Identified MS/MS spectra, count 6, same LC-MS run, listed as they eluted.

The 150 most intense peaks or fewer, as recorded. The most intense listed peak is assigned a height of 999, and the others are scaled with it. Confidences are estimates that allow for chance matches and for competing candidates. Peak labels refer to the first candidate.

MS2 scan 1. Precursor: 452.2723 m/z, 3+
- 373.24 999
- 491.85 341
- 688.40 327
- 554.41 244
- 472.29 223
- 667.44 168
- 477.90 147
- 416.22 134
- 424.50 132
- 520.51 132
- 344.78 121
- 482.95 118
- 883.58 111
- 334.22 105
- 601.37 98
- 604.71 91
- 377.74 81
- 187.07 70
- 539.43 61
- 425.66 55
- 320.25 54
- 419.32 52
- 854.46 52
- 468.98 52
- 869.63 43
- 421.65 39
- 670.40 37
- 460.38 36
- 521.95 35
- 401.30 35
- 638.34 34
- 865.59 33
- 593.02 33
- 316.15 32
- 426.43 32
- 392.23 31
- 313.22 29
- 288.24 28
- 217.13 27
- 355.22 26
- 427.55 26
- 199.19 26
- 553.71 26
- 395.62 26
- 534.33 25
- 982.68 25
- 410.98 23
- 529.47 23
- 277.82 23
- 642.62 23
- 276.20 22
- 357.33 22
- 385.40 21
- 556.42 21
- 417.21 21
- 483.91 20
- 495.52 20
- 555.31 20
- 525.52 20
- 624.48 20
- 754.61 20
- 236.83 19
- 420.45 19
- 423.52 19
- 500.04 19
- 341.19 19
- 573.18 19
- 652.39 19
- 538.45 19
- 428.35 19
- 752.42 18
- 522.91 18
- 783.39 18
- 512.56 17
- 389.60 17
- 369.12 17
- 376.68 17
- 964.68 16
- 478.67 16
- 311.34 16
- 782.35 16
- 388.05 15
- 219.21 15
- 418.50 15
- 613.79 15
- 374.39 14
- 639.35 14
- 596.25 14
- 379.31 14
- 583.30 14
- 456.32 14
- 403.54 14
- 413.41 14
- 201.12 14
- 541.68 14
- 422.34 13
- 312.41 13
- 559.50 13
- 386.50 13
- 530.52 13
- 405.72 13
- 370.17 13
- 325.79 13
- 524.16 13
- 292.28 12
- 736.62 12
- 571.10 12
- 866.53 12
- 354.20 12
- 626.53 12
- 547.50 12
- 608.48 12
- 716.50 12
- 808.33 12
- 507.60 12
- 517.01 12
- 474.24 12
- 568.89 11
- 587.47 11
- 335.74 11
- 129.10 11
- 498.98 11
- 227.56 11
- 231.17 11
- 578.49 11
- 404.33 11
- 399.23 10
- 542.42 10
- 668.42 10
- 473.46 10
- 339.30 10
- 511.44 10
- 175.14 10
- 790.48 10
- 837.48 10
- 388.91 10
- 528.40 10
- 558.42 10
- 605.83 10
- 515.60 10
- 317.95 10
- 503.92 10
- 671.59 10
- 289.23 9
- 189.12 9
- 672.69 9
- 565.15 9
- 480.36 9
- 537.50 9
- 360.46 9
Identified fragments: 373.24 (y3), 491.85 (b9++), 688.40 (y6), 554.41 (b5), 472.29 (y4), 667.44 (b6), 344.78 (y6++), 482.95 (b9-H2O++), 883.58 (b8), 334.22 (b6++), 601.37 (y5), 377.74 (b7++), 670.40 (y6-H2O), 521.95 (y9++), 401.30 (y7++), 865.59 (b8-H2O), 313.22 (b3), 355.22 (y3-H2O), 982.68 (b9), 277.82 (b5++), 276.20 (y2), 555.31 (b5 13C), 374.39 (y3 13C), 866.53 (b8-H2O 13C), 668.42 (b6 13C), 473.46 (y4 13C), 671.59 (y6-H2O 13C)
Potential peptides:
1. KLAQLLSEVPTR, probability 0.99
Mods: none | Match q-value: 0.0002

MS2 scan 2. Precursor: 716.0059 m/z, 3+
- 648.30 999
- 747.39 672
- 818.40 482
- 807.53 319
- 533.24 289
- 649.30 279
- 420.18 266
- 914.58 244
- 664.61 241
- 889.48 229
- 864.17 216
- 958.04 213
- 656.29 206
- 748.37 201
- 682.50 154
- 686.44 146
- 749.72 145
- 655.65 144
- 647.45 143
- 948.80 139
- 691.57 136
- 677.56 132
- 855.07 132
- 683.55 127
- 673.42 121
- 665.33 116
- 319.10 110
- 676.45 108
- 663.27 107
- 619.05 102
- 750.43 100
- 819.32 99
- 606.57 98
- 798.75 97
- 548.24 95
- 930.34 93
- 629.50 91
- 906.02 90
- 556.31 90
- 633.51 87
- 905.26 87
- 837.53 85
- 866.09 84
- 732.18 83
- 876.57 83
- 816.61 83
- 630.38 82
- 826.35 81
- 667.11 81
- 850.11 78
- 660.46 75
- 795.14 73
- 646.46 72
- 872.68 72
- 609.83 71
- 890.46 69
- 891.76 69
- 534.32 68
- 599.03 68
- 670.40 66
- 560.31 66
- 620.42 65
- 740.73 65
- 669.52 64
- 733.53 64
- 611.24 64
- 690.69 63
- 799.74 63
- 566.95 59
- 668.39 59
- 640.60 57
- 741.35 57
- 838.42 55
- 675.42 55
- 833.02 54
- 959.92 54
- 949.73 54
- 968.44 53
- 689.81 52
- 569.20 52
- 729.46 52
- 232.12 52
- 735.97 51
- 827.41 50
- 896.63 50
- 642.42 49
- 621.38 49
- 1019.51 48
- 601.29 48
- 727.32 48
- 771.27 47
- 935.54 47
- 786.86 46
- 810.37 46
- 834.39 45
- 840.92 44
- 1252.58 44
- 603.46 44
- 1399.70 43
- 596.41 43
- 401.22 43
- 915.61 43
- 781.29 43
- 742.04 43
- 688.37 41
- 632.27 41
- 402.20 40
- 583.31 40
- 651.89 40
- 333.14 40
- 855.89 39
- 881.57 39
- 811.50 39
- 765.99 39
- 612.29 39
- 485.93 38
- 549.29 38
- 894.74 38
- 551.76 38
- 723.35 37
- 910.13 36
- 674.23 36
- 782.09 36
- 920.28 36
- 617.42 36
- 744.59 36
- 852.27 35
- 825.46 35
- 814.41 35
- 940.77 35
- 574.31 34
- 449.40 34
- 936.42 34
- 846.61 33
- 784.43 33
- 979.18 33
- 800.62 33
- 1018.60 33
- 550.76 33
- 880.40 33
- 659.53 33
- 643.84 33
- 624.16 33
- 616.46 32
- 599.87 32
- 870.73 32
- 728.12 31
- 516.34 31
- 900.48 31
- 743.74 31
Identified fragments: 648.30 (y6), 747.39 (y7), 818.40 (y8), 807.53 (b16++), 533.24 (y5), 649.30 (y6 13C), 420.18 (y4), 914.58 (b18++), 889.48 (y9), 958.04 (b19++), 748.37 (y7 13C), 749.72 (b15++), 855.07 (b17-H2O++), 319.10 (y3), 663.27 (b6), 819.32 (y8 13C), 548.24 (b5), 629.50 (b12++), 826.35 (b7), 890.46 (y9 13C), 534.32 (y5 13C), 232.12 (y2), 827.41 (b7 13C), 401.22 (b4), 549.29 (b5 13C)
Potential peptides:
1. SKNAFDYSGGTEAAVDLTSGR, probability 0.99
Mods: none | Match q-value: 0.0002

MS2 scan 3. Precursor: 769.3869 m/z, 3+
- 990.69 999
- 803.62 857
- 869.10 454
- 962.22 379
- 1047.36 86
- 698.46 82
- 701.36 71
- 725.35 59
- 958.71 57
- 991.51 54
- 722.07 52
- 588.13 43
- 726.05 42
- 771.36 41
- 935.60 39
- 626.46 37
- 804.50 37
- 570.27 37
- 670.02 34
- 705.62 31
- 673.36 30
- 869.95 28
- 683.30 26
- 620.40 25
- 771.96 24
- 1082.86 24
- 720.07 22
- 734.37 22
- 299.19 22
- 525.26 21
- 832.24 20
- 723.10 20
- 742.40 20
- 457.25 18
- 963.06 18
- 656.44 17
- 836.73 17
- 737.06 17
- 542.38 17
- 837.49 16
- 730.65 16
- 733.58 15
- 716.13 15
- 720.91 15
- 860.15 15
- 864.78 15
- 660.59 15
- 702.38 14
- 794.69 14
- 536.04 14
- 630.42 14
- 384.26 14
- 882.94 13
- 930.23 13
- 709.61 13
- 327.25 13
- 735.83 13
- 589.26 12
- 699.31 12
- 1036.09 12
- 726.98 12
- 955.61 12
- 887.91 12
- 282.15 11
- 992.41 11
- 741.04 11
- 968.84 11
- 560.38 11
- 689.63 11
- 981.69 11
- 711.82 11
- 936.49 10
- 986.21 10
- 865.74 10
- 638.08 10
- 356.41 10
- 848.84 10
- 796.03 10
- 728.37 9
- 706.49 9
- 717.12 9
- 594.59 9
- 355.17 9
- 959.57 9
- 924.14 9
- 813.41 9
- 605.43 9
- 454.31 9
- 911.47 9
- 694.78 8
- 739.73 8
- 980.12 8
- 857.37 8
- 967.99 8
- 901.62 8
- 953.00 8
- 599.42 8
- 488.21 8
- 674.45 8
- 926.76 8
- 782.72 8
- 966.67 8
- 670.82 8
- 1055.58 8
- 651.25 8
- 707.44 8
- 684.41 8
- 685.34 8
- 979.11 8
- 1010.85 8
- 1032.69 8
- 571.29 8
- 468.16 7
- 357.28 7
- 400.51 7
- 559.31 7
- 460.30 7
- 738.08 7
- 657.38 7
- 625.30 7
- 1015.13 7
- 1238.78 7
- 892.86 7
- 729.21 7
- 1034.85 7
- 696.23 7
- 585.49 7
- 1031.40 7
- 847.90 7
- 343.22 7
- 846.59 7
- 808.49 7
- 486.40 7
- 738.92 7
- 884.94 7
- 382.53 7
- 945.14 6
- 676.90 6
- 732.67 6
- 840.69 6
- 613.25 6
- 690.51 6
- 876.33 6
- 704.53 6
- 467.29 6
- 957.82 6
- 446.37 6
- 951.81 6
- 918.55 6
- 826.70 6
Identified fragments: 990.69 (y18++), 803.62 (y15++), 869.10 (y16++), 962.22 (y17++), 1047.36 (y19++), 698.46 (y19+++), 701.36 (b7), 722.07 (y20+++), 588.13 (y4), 626.46 (y11++), 705.62 (y13++), 673.36 (a7), 683.30 (b7-H2O), 1082.86 (y20++), 299.19 (a4), 702.38 (b7 13C), 589.26 (y4 13C), 684.41 (b7-H2O 13C)
Potential peptides:
1. AAAIGWMPVASGPM[Oxidation]PAPPRQER, probability 0.90
Mods: oxidation on M14 | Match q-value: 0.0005

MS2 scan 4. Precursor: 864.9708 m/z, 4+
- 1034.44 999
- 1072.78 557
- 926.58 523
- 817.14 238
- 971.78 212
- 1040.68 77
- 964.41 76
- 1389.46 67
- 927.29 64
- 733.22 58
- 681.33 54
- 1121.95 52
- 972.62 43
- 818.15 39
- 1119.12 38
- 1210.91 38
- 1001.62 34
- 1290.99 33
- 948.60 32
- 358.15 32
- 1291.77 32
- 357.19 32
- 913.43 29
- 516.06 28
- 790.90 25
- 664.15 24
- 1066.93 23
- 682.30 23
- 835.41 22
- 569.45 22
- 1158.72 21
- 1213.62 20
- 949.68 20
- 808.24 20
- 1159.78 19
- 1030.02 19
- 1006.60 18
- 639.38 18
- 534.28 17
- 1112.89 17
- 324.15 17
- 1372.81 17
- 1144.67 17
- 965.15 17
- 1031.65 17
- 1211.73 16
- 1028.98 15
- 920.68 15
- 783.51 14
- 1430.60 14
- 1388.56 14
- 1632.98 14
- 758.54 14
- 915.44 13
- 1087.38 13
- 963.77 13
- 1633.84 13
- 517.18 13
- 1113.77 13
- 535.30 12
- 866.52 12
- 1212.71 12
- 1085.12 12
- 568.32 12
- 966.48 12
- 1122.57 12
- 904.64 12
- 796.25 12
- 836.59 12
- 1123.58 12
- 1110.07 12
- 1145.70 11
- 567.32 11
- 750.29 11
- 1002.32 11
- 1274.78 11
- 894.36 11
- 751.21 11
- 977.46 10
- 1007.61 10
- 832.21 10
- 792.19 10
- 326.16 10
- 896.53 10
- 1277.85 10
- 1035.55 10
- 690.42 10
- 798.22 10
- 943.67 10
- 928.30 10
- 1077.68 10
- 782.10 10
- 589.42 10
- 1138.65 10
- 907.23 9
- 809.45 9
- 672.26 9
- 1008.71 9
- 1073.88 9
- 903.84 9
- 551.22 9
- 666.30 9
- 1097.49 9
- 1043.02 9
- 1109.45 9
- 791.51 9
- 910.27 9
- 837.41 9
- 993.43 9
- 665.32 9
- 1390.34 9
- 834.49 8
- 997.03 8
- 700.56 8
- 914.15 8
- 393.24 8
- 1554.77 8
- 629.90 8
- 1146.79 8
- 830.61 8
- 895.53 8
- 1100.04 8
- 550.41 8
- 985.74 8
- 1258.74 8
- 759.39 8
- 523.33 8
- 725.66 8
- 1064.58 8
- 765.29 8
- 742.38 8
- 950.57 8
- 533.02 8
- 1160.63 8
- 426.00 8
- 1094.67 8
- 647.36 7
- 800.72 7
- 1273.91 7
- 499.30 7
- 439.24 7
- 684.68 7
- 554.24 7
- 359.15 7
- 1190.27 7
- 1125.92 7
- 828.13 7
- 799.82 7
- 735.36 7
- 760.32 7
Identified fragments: 1034.44 (b30+++), 926.58 (y27+++), 817.14 (y16++), 971.78 (y19++), 733.22 (y14++), 681.33 (b6), 1121.95 (y22++), 1001.62 (y29+++), 1290.99 (y25++), 358.15 (b3), 357.19 (y3), 790.90 (y23+++), 682.30 (b6 13C), 569.45 (y5), 359.15 (b3 13C)
Potential peptides:
1. NQDPIIPVPLKGQDPLVPAPTKDQGPTAPDPLK, probability 0.90
Mods: none | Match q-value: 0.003

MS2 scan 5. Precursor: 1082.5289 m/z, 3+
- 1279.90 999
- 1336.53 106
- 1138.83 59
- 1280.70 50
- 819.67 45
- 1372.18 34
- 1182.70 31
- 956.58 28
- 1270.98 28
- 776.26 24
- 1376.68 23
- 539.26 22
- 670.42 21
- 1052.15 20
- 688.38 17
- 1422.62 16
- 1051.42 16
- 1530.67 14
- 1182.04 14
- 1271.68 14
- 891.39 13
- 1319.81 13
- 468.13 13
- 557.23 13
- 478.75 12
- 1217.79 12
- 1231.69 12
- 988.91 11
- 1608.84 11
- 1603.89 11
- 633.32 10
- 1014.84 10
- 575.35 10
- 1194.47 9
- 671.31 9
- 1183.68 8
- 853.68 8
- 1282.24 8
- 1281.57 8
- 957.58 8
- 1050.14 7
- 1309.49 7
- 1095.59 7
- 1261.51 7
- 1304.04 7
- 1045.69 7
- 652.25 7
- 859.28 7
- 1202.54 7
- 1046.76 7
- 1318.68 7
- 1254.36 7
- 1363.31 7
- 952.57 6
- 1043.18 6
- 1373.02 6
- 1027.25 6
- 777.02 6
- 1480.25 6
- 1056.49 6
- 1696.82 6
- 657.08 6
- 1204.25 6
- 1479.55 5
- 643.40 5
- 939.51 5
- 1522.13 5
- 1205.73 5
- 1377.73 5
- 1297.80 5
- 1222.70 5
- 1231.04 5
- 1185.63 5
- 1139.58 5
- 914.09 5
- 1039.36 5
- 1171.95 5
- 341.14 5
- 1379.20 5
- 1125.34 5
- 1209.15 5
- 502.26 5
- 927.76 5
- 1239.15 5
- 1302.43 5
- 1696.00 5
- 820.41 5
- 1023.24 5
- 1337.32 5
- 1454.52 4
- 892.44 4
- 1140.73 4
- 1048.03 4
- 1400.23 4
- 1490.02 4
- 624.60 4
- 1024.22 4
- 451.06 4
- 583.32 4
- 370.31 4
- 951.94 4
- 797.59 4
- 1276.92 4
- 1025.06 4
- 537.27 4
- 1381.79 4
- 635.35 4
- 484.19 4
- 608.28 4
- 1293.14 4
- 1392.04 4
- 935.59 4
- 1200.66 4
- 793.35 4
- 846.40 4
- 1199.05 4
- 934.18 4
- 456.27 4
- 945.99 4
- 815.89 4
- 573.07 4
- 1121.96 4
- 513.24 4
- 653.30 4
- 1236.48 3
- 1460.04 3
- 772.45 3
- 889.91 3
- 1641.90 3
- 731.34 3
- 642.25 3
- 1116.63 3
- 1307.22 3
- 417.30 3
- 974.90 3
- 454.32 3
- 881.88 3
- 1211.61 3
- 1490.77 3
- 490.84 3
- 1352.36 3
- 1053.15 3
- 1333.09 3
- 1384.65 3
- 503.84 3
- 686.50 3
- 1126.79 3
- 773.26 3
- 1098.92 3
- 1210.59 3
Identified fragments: 1279.90 (y23++), 1336.53 (y24++), 1138.83 (y20++), 819.67 (y14++), 1182.70 (y10), 956.58 (y8), 776.26 (y13++), 670.42 (b7-H2O), 671.31 (b7-H2O 13C), 1183.68 (y10 13C), 957.58 (y8 13C)
Potential peptides:
1. SVTDTALPGQSSGPFYSPRDPEPPEPLTFR, probability 0.90
Mods: none | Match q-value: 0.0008

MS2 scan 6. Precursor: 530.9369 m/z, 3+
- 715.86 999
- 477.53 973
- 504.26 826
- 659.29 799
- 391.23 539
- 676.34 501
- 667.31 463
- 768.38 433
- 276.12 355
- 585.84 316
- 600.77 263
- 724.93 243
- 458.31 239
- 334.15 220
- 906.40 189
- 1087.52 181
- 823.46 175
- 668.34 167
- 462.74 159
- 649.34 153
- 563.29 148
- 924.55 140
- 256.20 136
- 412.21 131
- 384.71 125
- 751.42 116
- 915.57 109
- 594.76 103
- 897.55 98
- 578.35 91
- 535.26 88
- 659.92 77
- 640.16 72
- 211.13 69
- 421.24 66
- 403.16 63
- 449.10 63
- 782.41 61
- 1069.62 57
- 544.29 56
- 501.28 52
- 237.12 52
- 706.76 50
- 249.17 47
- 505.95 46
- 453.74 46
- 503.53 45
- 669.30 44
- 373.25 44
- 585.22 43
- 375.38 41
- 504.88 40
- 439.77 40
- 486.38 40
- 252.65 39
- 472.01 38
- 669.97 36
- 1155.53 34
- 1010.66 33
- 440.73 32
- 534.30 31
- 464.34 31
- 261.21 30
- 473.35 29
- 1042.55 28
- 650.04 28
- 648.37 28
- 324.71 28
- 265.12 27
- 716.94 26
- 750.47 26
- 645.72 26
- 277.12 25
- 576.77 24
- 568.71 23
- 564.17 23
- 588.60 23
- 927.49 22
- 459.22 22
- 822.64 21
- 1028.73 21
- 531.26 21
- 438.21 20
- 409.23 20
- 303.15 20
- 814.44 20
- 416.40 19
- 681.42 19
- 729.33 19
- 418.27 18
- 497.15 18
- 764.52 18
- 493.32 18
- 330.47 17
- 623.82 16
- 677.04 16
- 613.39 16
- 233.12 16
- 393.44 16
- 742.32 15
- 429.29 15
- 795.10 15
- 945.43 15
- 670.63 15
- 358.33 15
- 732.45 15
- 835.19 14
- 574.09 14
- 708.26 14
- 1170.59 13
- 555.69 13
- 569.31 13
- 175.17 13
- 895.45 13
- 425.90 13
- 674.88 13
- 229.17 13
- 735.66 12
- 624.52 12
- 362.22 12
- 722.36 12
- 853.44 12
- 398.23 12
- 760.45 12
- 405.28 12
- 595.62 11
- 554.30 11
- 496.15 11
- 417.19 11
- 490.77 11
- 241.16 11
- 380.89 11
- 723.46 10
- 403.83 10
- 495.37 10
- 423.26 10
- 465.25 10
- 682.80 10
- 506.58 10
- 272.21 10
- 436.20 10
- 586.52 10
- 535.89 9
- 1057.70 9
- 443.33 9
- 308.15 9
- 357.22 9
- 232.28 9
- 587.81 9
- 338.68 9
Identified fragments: 715.86 (y11-H2O++), 504.26 (y4), 659.29 (y10-H2O++), 391.23 (y3), 676.34 (b6), 667.31 (y5), 768.38 (y6), 276.12 (y2), 585.84 (y9-H2O++), 600.77 (b10++), 724.93 (y11++), 458.31 (y7++), 334.15 (y5++), 906.40 (b8-H2O), 1087.52 (b9), 823.46 (b7), 462.74 (b8++), 649.34 (y5-H2O or b11-H2O++), 563.29 (b5), 924.55 (b8), 256.20 (b3), 412.21 (b7++), 384.71 (y6++), 751.42 (y12-H2O++ or y6-NH3), 915.57 (y7), 594.76 (y9++), 535.26 (a5 or b9-H2O++), 544.29 (b9++), 373.25 (y3-H2O), 252.65 (y4++), 564.17 (b5 13C)
Potential peptides:
1. AALFC[Carbamidomethyl]IFTYLDTR, probability 0.99
Mods: carbamidomethylation on C5 | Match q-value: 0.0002

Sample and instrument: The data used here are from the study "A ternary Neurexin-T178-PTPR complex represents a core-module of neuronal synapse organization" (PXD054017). Species listed for the study: Mus musculus and Rattus norvegicus. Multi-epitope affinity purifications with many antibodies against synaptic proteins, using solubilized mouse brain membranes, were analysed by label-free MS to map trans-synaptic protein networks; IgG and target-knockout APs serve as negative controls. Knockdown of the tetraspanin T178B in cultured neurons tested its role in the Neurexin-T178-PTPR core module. Sample conditions: material: brain membrane fraction; treatment: affinity purification with anti-NRX1A; method: Orbitrap Elite, CID top10. Peptides were generated by digestion with trypsin. Fragmentation by CID. Fragment m/z values are accurate only to about 0.5.